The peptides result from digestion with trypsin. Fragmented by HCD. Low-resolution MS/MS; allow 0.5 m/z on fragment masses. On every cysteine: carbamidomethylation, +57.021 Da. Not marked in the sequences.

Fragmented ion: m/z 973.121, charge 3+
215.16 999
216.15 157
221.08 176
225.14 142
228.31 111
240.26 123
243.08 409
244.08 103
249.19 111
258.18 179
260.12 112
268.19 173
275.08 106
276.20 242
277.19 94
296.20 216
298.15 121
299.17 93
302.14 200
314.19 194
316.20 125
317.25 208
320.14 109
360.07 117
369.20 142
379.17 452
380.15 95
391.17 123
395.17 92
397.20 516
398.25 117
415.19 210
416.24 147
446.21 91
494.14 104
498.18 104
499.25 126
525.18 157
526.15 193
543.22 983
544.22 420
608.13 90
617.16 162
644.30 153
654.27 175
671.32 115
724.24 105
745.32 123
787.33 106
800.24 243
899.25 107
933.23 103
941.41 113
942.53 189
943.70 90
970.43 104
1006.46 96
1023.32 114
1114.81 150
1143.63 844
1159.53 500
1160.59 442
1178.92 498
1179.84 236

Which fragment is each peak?
215.16 is a2, 543.22 is y5, 397.20 is b4-H2O, 1159.53 is y10, 1178.92 is y20^2 or b20-H2O^2, 1160.59 is y10 M+1, 544.22 is y5 M+1, 243.08 is b2, 800.24 is y7, 276.20 is y2, 415.19 is b4, 314.19 is b3, 654.27 is y6-NH3, 644.30 is y11^2, 1114.81 is y18^2 or b19-H2O^2, 225.14 is b2-H2O, 398.25 is b4-H2O M+1, 671.32 is y6, 1006.46 is y16^2, 446.21 is y4

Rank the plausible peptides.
{"EIATFAGGCFWCMVKPFDEQPGIEK": "99%"}